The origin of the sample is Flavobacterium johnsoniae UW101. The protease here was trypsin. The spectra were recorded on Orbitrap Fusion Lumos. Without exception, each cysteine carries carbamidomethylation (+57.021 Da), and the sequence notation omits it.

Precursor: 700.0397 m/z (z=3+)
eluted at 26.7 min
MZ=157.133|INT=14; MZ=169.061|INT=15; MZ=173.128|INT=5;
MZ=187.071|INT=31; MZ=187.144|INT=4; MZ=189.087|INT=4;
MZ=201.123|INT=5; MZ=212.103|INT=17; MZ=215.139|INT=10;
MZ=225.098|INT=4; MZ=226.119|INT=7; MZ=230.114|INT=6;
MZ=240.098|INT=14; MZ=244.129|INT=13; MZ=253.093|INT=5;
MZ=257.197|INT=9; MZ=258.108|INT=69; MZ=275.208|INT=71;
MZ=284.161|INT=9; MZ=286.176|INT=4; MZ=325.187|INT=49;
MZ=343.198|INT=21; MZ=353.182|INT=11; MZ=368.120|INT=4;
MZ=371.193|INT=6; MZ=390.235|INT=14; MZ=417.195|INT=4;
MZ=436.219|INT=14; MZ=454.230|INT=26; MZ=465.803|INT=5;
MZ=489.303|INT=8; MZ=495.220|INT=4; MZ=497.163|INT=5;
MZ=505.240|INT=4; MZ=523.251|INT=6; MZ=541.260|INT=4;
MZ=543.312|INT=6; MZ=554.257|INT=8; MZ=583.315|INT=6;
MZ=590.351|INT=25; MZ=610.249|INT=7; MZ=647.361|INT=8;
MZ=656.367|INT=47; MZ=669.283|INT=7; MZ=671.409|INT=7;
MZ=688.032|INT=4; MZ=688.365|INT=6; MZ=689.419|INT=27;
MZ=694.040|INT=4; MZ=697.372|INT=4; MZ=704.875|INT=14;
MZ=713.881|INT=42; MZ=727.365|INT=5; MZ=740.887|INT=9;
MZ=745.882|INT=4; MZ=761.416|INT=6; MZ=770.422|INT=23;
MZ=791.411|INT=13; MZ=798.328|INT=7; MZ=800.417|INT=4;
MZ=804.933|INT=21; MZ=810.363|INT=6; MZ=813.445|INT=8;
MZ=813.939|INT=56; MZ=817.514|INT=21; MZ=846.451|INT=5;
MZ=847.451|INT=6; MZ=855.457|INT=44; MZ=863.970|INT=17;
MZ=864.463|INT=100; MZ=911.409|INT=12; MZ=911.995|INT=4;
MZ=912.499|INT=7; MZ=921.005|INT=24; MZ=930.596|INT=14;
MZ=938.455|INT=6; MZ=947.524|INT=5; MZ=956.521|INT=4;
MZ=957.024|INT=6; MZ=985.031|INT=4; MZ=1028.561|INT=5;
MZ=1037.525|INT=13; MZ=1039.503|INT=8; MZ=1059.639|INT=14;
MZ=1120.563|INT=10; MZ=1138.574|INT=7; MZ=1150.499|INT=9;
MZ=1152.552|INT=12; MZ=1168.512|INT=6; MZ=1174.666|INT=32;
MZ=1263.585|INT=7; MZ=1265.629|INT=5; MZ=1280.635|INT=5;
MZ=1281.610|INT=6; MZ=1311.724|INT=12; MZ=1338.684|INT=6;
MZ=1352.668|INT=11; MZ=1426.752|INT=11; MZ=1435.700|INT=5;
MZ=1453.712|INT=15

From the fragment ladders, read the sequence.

From precursor m/z 700.0397 and charge 3+, the neutral mass comes to 2097.097 Da.

y ions in order from the C-terminus, measured from water plus a proton (19.018):
y2 275.208: +256.190 = possibly K + K
y3 390.235: +115.027 = D
y4 489.303: +99.068 = V
y5 590.351: +101.048 = T
y6 689.419: +99.068 = V
y7 817.514: +128.095 = K
y8 930.596: +113.082 = L/I
y9 1059.639: +129.043 = E
y10 1174.666: +115.027 = D
y11 1311.724: +137.058 = H
y12 1426.752: +115.028 = possibly D
Subtract the last y ion from the whole peptide (MH+): 671.35 = an unread stretch

The b series goes from the N-terminus, and its starting value is a proton (1.007):
b 187.071: +186.064 = a gap, perhaps W, or A + D, or E + G
b 258.108: +71.037 = A
b 371.193: +113.085 = L/I
b 1168.512: +797.319 = an unread stretch

Between the cleavages of b 371.193 and y 1426.752, by the precursor mass: 301.17 = an unread stretch

These steps get as far as [186.064 Da]AL[301.17 Da][115.028 Da]HDELKVTVD[256.190 Da], leaving the gaps open. Each L may be isoleucine.

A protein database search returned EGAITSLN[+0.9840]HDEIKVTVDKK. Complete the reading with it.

186.064: EG, 186.064 by calculation
301.17: TSL, 301.164 by calculation
115.028: N[+0.9840], 115.027 by calculation
256.190: KK, 256.190 by calculation
Total: 2097.095 Da calculated, 2097.097 Da from the precursor.

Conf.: firm
Explained peaks: b2-H2O at 169.06, internal SL-CO at 173.13, b2 at 187.07, internal IT-CO at 187.14, internal TS at 189.09, internal SL at 201.12, internal IT at 215.14, internal N[+0.9840]H-CO at 225.10, a3 at 230.11, b3-H2O at 240.10, internal DK at 244.13, internal N[+0.9840]H at 253.09, y2-H2O at 257.20, b3 at 258.11, y2 at 275.21, internal AIT at 286.18, a4 at 343.20, b4-H2O at 353.18, internal N[+0.9840]HD at 368.12, b4 at 371.19, y3 at 390.24, internal TSLN[+0.9840] at 417.20, b5-H2O at 454.23, y8++ at 465.80, y4 at 489.30, internal HDEI at 495.22, internal N[+0.9840]HDE at 497.16, b6-H2O at 541.26, y5 at 590.35, y11-H2O++ at 647.36, y11++ at 656.37, y6-H2O at 671.41, y6 at 689.42, prec-H2O+++ at 694.04, y12-H2O++ at 704.88, y12++ at 713.88, b14-H2O++ at 745.88, y13-H2O++ at 761.42, y13++ at 770.42, y14-H2O++ at 804.93, y14++ at 813.94, y7 at 817.51, y15-H2O++ at 855.46, y15++ at 864.46, y16-H2O++ at 912.00, y16-NH3++ at 912.50, y16++ at 921.01, y8 at 930.60, y17-H2O++ at 947.52, y17++ at 956.52, y17++ M+1 at 957.02, y18++ at 985.03, y9 at 1059.64, b11-H2O at 1150.50, b11 at 1168.51, y10 at 1174.67, b12-H2O at 1263.59, y11 at 1311.72, y12 at 1426.75